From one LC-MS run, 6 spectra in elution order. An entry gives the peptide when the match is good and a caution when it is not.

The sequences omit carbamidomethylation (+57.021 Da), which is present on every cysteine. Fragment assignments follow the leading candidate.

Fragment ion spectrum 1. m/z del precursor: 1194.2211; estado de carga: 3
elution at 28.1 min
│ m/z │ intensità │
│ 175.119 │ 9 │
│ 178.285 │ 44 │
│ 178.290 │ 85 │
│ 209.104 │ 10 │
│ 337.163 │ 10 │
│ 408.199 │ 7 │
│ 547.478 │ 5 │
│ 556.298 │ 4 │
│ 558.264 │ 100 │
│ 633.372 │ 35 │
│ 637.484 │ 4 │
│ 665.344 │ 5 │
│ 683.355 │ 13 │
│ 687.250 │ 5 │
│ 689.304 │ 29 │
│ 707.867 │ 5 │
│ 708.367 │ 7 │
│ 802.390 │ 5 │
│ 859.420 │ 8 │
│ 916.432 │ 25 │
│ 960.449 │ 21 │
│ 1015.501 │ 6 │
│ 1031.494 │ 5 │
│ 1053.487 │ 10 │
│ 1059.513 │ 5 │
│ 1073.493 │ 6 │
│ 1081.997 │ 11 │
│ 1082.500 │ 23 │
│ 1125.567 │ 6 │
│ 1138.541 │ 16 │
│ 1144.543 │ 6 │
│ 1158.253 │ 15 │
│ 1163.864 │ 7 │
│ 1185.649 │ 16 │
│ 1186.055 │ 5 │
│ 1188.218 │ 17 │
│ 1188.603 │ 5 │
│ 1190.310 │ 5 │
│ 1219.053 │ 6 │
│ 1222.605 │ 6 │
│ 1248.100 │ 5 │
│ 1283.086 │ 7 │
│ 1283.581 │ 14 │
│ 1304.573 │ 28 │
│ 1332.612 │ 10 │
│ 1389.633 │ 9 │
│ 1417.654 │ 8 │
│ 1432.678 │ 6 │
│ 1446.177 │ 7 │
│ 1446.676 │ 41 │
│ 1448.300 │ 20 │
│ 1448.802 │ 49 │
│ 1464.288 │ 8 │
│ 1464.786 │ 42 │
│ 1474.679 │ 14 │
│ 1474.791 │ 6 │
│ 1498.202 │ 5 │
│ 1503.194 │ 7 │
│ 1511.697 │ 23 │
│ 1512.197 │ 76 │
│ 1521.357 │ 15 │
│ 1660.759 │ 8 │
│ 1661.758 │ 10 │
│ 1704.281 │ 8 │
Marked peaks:
175.119: y1
209.104: b2
337.163: b3
408.199: b4
558.264: y5
689.304: y6
707.867: b12(2+)
708.367: b12(2+) M+1
802.390: y7
859.420: b15(2+)
916.432: y8
960.449: b17(2+)
1015.501: y9
1053.487: b18(2+)
1059.513: b9
1073.493: b19-17(2+)
1081.997: b19(2+)
1082.500: b19(2+) M+1
1138.541: b20(2+)
1144.543: y10
1188.218: precursor-17(3+)
1283.086: b22(2+)
1283.581: b22(2+) M+1
1304.573: y11
1332.612: b23(2+)
1389.633: b24(2+)
1417.654: y12
1446.177: b25(2+)
1446.676: b25(2+) M+1
1474.679: y13
1503.194: b26-17(2+)
1511.697: b26(2+)
1512.197: b26(2+) M+1
1660.759: y14
1661.758: y14 M+1
Best hit: AHQALYTHHLLESTDSDWGICEVNLMPGNDR with an M+1 precursor
P(correct): 99%
Formula: C153H231N45O51S2 | Backbone bonds with an ion: 17 of 30 | Residues the ladder does not order: A1-H2, L5-H9, L10-E12, S13-D15, S16-D17, P27-D30

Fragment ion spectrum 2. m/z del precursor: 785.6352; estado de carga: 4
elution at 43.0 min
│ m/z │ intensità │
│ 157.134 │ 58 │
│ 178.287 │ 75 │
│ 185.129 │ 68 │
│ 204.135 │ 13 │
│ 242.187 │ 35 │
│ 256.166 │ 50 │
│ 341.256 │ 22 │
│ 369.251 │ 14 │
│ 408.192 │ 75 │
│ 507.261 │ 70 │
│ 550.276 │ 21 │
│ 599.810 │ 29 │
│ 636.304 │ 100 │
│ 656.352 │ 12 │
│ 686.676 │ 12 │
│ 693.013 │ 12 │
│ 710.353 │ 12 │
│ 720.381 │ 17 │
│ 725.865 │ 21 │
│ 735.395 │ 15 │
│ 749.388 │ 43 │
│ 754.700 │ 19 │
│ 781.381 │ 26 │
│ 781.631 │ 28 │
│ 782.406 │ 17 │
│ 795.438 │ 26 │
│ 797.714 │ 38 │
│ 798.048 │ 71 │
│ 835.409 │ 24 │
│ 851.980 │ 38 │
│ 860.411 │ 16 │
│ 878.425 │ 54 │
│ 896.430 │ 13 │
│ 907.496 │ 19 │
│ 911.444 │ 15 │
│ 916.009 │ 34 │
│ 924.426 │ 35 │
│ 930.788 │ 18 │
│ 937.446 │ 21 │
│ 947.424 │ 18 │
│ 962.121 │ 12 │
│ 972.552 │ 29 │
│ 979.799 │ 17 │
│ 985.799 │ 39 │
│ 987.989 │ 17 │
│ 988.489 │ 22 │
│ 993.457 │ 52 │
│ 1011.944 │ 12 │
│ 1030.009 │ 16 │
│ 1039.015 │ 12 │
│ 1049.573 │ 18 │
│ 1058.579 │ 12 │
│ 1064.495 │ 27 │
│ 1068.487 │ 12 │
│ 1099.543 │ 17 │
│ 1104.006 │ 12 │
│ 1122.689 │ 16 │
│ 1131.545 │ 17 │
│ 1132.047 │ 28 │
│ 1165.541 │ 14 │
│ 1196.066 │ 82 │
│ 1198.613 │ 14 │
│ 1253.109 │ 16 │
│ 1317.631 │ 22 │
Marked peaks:
157.134: a2
185.129: b2
204.135: y2
256.166: b3
341.256: a4
369.251: b4
408.192: y4
507.261: y5
636.304: y6
749.388: y7
754.700: b21(3+)
781.381: precursor-17(4+)
781.631: precursor-17(4+) M+1
797.714: b22(3+)
798.048: b22(3+) M+1
835.409: b23(3+)
878.425: y8
911.444: b25(3+)
924.426: y25(3+)
962.121: y26(3+)
985.799: y27(3+)
987.989: b18(2+)
988.489: b18(2+) M+1
993.457: y9
1030.009: b19-17(2+)
1064.495: y10
1131.545: b21(2+)
1132.047: b21(2+) M+1
1165.541: y11
1196.066: b22(2+)
1317.631: b12
Best hit: LAAITDW(+31.99)TAENVHHAIQATADELEVGM(+15.99)GK
P(correct): 30%

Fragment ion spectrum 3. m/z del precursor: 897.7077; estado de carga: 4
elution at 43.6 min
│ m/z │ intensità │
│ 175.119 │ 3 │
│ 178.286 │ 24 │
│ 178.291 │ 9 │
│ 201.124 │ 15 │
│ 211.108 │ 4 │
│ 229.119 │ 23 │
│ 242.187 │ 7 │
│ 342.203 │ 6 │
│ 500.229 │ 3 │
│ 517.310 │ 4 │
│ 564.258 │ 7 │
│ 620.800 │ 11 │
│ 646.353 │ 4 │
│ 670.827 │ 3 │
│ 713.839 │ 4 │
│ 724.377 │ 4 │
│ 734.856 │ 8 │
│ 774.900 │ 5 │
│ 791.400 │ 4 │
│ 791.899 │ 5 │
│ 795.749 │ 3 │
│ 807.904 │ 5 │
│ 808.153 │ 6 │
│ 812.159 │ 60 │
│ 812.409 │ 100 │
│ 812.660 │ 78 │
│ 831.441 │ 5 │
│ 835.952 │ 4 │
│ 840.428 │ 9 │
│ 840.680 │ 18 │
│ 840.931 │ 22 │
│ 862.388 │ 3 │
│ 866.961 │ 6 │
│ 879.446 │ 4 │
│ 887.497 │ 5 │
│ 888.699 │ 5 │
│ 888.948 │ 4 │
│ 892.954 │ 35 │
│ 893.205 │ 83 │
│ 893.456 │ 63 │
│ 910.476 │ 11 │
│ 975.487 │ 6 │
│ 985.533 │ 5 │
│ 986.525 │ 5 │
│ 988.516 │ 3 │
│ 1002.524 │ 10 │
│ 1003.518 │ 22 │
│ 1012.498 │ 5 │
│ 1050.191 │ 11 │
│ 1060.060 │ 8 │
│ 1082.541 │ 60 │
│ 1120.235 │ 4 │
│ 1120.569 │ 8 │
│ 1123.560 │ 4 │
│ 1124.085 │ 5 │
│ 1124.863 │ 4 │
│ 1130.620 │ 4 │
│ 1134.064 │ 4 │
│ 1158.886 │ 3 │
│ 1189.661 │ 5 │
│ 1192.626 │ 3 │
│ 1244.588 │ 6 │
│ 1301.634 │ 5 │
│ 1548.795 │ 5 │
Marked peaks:
175.119: y1
201.124: a2
211.108: b2-18
229.119: b2
342.203: b3
517.310: y4
646.353: y5
774.900: y13(2+)
791.899: b13(2+)
812.409: y27(4+)
812.660: y27(4+) M+1
831.441: y14(2+)
840.680: y28(4+)
840.931: y28(4+) M+1
866.961: y15(2+)
887.497: y7
893.205: precursor-18(4+)
893.456: precursor-17(4+)
910.476: y16(2+)
975.487: y24(3+)
1002.524: y8
1003.518: y17(2+)
1060.060: y18(2+)
1120.569: y28(3+)
1124.085: y19(2+)
1130.620: y9
1192.626: y20(2+)
1548.795: y13
Best hit: EVLPPQH(+15.99)NCLHQLWSALSTTEKDQLEQITR
P(correct): 25%
Runners-up: EVLP(+15.99)PQHNCLHQLWSALSTTEKDQLEQITR, probability 20%; EVLPP(+15.99)QHNCLHQLWSALSTTEKDQLEQITR, probability 20%; EVLPPQHNCLH(+15.99)QLWSALSTTEKDQLEQITR, probability 5%
The site of the modification is ambiguous.

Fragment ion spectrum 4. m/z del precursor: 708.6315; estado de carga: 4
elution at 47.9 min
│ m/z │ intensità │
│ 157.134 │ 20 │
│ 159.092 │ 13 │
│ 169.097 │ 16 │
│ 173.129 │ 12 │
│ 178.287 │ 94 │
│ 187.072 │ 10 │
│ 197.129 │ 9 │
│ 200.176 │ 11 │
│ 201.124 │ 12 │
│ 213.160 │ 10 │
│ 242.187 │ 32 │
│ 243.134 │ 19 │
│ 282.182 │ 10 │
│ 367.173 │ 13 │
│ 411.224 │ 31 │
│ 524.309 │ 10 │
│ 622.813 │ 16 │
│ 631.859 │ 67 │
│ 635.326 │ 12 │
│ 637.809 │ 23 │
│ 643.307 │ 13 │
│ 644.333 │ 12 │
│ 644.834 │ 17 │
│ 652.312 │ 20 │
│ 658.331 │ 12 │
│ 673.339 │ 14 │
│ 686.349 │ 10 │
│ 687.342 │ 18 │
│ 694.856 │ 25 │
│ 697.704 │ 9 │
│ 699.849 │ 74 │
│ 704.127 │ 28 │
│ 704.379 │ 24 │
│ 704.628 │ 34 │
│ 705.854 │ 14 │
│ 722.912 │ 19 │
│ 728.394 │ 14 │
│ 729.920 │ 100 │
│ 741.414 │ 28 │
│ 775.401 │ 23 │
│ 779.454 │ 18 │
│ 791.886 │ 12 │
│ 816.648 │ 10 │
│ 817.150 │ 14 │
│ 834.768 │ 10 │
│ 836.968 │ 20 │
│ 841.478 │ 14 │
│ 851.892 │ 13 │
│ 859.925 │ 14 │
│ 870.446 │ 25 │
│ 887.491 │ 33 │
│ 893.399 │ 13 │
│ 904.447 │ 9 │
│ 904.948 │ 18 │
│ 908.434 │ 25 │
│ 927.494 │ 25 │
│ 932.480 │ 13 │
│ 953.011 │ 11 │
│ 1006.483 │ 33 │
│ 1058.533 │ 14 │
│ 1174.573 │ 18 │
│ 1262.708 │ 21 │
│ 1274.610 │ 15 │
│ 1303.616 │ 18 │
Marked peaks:
159.092: Imm-W
242.187: b2
411.224: internal-DVPV
631.859: y11(2+)
637.809: b11(2+)
687.342: b12(2+)
697.704: y18(3+)
704.127: precursor-18(4+)
704.379: precursor-17(4+)
704.628: precursor-17(4+) M+1
729.920: y13(2+)
741.414: b7
779.454: y14(2+)
836.968: y15(2+)
887.491: y16(2+)
927.494: b8
953.011: y17(2+)
1058.533: b9
1262.708: y11
1274.610: b11
Best hit: LKAEEGIWMTDVPVPE(+14.02)LGHNDLLIK
P(correct): 25%
Runners-up: LKAEEGIWMTDVPVPELGHND(+14.02)LLIK, probability 10%
The site of the modification is ambiguous.

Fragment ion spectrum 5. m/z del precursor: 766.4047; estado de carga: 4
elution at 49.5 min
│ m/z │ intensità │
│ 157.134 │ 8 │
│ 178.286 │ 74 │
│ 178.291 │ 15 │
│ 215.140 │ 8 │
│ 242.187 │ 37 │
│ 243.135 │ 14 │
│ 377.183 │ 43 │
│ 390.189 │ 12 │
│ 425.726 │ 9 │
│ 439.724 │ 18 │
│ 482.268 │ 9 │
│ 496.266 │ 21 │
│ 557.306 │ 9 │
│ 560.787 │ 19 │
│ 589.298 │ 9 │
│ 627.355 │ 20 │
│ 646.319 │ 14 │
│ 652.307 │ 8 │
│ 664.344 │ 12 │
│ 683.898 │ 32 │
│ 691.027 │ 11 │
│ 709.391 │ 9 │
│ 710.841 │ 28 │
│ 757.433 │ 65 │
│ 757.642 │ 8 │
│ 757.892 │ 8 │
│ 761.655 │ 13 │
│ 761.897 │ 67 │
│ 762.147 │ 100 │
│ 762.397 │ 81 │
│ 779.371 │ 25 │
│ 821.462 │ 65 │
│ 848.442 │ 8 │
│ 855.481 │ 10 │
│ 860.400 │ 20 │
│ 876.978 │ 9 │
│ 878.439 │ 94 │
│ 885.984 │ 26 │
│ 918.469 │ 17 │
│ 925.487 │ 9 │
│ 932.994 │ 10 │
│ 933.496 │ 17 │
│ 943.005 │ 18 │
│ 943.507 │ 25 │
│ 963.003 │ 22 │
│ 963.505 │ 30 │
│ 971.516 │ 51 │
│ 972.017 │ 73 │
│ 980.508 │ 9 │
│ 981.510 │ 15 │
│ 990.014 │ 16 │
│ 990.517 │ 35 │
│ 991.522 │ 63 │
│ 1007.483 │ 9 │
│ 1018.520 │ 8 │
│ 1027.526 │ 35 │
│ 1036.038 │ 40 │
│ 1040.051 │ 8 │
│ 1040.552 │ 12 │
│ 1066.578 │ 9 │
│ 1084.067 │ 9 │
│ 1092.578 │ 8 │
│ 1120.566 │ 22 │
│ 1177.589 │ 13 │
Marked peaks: none
Best hit: no peptide assigned

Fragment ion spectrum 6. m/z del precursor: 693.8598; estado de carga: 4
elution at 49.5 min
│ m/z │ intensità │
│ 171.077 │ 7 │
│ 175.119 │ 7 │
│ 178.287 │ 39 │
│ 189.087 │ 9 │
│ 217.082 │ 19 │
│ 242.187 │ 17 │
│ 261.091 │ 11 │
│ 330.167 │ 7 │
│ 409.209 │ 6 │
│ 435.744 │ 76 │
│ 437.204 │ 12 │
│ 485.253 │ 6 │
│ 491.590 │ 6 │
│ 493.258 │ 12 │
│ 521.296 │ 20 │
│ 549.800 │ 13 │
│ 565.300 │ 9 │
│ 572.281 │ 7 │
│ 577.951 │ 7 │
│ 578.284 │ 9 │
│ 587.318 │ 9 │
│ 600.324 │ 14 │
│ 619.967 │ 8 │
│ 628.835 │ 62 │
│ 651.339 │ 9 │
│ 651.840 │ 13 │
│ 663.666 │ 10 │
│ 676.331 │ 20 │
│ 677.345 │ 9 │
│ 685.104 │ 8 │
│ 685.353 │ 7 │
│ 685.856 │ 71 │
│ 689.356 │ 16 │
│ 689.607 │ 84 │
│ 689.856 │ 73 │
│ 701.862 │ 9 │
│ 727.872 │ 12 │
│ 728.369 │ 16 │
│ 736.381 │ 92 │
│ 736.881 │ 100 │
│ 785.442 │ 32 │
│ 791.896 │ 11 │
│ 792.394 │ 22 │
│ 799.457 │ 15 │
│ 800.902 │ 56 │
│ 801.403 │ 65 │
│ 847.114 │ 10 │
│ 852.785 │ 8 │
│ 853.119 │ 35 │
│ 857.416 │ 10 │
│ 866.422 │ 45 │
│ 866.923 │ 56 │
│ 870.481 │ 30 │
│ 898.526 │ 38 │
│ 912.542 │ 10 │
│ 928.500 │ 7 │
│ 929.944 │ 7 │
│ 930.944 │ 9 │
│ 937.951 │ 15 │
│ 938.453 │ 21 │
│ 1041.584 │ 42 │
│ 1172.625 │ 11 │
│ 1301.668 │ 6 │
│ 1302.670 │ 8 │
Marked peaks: none
Best hit: no peptide assigned

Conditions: Taxonomy: Escherichia coli. Enzymatic digestion was performed using trypsin. Peptides were fragmented with HCD and the spectra were recorded on Orbitrap Fusion Lumos.